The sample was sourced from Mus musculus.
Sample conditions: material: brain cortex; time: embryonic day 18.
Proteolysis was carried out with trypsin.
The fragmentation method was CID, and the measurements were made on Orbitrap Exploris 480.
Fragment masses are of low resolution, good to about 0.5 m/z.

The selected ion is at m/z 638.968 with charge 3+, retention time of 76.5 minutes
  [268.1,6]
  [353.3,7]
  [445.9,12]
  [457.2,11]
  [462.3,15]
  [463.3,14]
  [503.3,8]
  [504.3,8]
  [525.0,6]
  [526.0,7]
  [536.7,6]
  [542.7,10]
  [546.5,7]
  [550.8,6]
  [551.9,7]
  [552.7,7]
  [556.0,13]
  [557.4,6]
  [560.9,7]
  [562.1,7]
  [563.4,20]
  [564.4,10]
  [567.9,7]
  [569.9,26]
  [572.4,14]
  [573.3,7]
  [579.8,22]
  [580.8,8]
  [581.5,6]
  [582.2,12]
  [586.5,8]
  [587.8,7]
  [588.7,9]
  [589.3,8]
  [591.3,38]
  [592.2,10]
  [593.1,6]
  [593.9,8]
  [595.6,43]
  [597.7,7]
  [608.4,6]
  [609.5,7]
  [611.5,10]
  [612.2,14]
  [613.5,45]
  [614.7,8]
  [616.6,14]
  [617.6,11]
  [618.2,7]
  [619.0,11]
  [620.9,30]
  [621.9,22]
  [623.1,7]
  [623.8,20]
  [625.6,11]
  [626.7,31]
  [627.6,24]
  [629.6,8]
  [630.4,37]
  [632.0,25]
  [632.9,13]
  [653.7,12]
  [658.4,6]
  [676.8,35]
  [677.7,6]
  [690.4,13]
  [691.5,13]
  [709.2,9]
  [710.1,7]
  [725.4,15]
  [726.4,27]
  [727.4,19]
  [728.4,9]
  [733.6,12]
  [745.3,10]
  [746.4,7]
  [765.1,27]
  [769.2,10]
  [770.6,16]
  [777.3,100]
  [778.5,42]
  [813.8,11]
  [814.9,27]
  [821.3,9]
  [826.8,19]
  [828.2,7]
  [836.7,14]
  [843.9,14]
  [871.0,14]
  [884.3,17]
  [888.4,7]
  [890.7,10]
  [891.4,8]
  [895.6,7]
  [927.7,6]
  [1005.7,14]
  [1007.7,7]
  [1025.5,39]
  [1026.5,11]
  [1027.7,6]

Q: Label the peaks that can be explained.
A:
462.3: y3
591.3: y4
690.4: y5
777.3: y6
890.7: y7
1005.7: y8
503.3: y8 2+
595.6: y10 2+
676.8: y11 2+
563.4: b5
726.4: b6
1025.5: b9
569.9: b10 2+
613.5: b11 2+
564.4: b5 isotope
592.2: y4 isotope
778.5: y6 isotope
1026.5: b9 isotope

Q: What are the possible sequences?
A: MINGFYPSDISVEWEK [very strong, 99%]

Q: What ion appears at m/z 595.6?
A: m/z 595.6 represents y10 2+, namely the last 10 residues (PSDISVEWEK), charge 2+.

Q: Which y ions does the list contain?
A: y3, y4, y5, y6, y7, y8, y10 and y11.